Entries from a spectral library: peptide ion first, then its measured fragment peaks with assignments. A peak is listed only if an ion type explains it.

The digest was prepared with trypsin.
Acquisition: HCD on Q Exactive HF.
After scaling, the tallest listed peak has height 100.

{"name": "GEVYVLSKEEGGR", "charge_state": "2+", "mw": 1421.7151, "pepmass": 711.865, "data": [[136.076, 13.2, "Imm-Y"], [175.119, 100.0, "y1"], [187.072, 28.1, "b2"], [286.138, 67.1, "b3"], [449.200, 23.3, "b4"], [569.302, 30.9, "y10^2"], [618.833, 18.7, "y11^2"], [762.375, 70.3, "y7"], [875.470, 98.7, "y8"], [974.530, 24.0, "y9"]]}
Confidence: 0.99

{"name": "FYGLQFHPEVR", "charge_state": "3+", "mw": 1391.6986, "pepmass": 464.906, "data": [[101.071, 6.8, "Imm-Q"], [110.072, 3.3, "Imm-H"], [120.081, 100.0, "Imm-F"], [136.076, 59.9, "Imm-Y"], [143.118, 11.4, "GL-28 internal"], [171.113, 7.5, "GL internal"], [175.119, 3.9, "y1"], [242.150, 1.7, "LQ internal"], [274.187, 20.4, "y2"], [283.144, 47.4, "a2"], [285.133, 2.8, "FH internal"], [299.171, 12.1, "GLQ internal"], [311.139, 3.5, "b2"], [319.174, 7.4, "y5^2"], [447.731, 6.8, "y7-18^2"], [448.224, 3.8, "y7-17^2"], [483.251, 2.4, "y4-17"], [500.282, 59.5, "y4"], [541.789, 23.9, "y9^2"], [623.326, 8.2, "y10^2"], [637.339, 19.2, "y5"], [784.408, 20.8, "y6"], [912.476, 6.9, "y7"]]}
Confidence: 0.99

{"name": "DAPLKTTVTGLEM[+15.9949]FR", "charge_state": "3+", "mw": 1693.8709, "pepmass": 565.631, "data": [[143.118, 18.1, "GL-28 internal"], [159.076, 91.0, "a2"], [171.114, 8.6, "GL internal"], [175.119, 6.6, "y1"], [183.149, 19.0, "PL-28 internal"], [187.071, 28.6, "b2"], [211.143, 10.1, "PL internal"], [242.184, 5.3, "LK internal"], [284.125, 6.3, "b3"], [322.186, 21.8, "y2"], [339.240, 10.4, "PLK internal"], [356.181, 5.1, "y5^2"], [371.232, 6.0, "VTGL internal"], [384.690, 7.3, "y6^2"], [397.206, 6.4, "b4"], [405.223, 20.3, "b8-17^2"], [435.211, 9.6, "y7^2"], [440.285, 6.5, "PLKT internal"], [469.222, 30.6, "y3"], [534.268, 36.0, "y4-64"], [535.264, 5.3, "y9^2"], [541.334, 7.1, "PLKTT internal"], [598.267, 100.0, "y4"], [640.404, 26.1, "PLKTTV internal"], [704.370, 38.9, "y6-64"], [709.393, 17.8, "b7-18"], [711.350, 31.0, "y5"], [727.400, 9.1, "b7"], [768.370, 77.5, "y6"], [805.421, 21.7, "y7-64"], [808.452, 6.0, "b8-18"], [826.474, 8.5, "b8"], [869.421, 52.3, "y7"], [968.493, 7.1, "y8"], [1170.565, 7.2, "y10"]]}
Confidence: 0.99